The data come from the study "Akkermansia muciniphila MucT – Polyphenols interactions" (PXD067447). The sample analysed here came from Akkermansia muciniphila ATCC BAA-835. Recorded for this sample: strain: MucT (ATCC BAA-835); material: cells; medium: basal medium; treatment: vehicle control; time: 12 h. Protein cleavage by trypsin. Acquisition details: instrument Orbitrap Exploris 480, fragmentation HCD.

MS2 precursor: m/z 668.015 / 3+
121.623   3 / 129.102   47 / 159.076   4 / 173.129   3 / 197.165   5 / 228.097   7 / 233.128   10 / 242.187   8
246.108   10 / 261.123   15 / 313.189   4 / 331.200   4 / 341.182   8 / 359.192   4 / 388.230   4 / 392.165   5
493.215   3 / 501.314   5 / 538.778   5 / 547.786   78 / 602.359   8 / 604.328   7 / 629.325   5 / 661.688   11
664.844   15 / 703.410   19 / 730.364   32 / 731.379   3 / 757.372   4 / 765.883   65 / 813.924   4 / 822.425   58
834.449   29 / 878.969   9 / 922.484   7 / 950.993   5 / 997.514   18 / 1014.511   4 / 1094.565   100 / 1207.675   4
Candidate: TGSILAMASRPHYNLNTR
Chance of being right: 99%
Next best: none
Calculated mass: 2001.0214 Da
Intensity explained: 38%
Backbone bonds with an ion: 9 of 17
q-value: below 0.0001
Observed mass: 2001.023 Da
Order not fixed by the main ion series: S9-R10, P11-R18
What each peak is:
121.623   3 "unknown" / 129.102   47 "unknown" / 159.076   4 "b2+" / 173.129   3 "unknown" / 197.165   5 "unknown" / 228.097   7 "b3-H2O+" / 233.128   10 "unknown" / 242.187   8 "unknown"
246.108   10 "b3+" / 261.123   15 "unknown" / 313.189   4 "unknown" / 331.200   4 "a4+" / 341.182   8 "b4-H2O+" / 359.192   4 "b4+" / 388.230   4 "unknown" / 392.165   5 "unknown"
493.215   3 "unknown" / 501.314   5 "unknown" / 538.778   5 "unknown" / 547.786   78 "unknown" / 602.359   8 "unknown" / 604.328   7 "unknown" / 629.325   5 "y10++" / 661.688   11 "unknown"
664.844   15 "y11++" / 703.410   19 "unknown" / 730.364   32 "y12++" / 731.379   3 "unknown" / 757.372   4 "y13-NH3++" / 765.883   65 "y13++" / 813.924   4 "unknown" / 822.425   58 "y14++"
834.449   29 "unknown" / 878.969   9 "y15++" / 922.484   7 "y16++" / 950.993   5 "y17++" / 997.514   18 "unknown" / 1014.511   4 "y8+" / 1094.565   100 "unknown" / 1207.675   4 "unknown"
Probably mixed in: KIPYMTTIAAAR, 2+, precursor 668.38. Ions: b2+ = 242.187, y4+ = 388.230, y5+ = 501.314, y6+ = 602.359, y7+ = 703.410, y8+ = 834.449, y9+ = 997.514, y10+ = 1094.565